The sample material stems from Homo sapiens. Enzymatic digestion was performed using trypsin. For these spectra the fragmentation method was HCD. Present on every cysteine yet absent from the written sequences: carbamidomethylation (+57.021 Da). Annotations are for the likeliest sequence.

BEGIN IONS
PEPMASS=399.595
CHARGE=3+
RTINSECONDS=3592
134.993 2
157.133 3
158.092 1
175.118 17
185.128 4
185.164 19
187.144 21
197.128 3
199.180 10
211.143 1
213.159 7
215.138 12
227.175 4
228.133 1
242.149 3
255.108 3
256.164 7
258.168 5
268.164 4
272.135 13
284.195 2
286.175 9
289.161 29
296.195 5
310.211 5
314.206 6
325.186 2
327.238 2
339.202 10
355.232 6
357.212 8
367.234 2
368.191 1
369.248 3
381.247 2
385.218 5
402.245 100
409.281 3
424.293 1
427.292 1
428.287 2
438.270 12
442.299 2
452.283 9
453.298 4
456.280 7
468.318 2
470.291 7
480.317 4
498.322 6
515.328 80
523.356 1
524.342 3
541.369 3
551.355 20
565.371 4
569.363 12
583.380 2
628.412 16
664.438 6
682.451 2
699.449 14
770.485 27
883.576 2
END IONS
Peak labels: 175.118 [y1], 289.161 [y2], 402.245 [y3], 515.328 [y4], 258.168 [y4++], 628.412 [y5], 699.449 [y6], 770.485 [y7], 883.576 [y8], 213.159 [b2], 314.206 [b3], 427.292 [b4], 498.322 [b5], 569.363 [b6], 682.451 [b7], 158.092 [y1-NH3], 272.135 [y2-NH3], 385.218 [y3-NH3], 296.195 [b3-H2O], 409.281 [b4-H2O], 480.317 [b5-H2O], 551.355 [b6-H2O], 664.438 [b7-H2O], 185.164 [a2], 541.369 [a6], 157.133 [int. LA-CO], 185.128 [int. LA], 187.144 [int. LT-CO], 197.128 [int. LT-H2O], 199.180 [int. LL-CO], 215.138 [int. LT], 227.175 [int. LL], 228.133 [int. LN], 256.164 [int. LAA], 268.164 [int. TLA-H2O], 286.175 [int. TLA], 357.212 [int. TLAA], 369.248 [int. LAAL]
Proposed sequence: VLTLAALLLNR - secure, 99%
Intensity explained: 83%; Bonds covered: 9 of 10; From protein: Protein fem-1 homolog B (FEM1B, Q9UK73); Residues: 17-27; Neutral mass: 1195.763 Da